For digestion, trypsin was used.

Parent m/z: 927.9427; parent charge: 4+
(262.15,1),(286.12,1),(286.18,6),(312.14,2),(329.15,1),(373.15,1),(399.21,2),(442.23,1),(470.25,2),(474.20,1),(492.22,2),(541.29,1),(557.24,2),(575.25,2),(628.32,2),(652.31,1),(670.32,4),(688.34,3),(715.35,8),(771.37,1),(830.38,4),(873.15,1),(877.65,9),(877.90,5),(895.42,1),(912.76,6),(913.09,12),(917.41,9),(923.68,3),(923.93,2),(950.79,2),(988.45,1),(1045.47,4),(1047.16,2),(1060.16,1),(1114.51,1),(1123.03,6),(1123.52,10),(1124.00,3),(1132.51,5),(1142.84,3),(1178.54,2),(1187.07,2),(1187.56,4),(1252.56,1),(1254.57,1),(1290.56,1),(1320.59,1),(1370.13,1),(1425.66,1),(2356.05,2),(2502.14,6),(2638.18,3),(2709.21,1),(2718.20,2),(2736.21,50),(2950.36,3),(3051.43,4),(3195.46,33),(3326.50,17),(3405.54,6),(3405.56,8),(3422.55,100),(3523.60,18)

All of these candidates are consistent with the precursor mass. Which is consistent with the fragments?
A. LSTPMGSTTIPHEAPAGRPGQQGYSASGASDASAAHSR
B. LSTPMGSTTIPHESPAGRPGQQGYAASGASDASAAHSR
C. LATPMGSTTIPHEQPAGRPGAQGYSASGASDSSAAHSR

Option C, LATPMGSTTIPHEQPAGRPGAQGYSASGASDSSAAHSR. Looking at matched b and y ions, we get 7 for A, 7 for B and 22 for C.

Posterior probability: 99%
Fragment matches: y28 2736.21; y33 3195.46; y34 3326.50; y9 917.41; y7 715.35; y35-H2O 3405.56; y26 2502.14; y24++ 1123.03; y28+++ 912.76; b3 286.18; y12 1132.51; y25++ isotope 1187.56; y8 830.38; y11 1045.47; y31 3051.43; p-NH3++++ 923.68; y30 2950.36; y28-H2O 2718.20; p-NH3++++ isotope 923.93; y25++ 1187.07; y25-NH3++ 1178.54; y4 470.25; y25-NH3 2356.05; y6 628.32; internal PMGSTT 575.25; internal PHEQ 492.22; y3 399.21; y10 988.45; y5 541.29; internal PMG 286.12; y14 1290.56; y12-H2O 1114.51; y2 262.15; internal PMGST 474.20; internal PMGS 373.15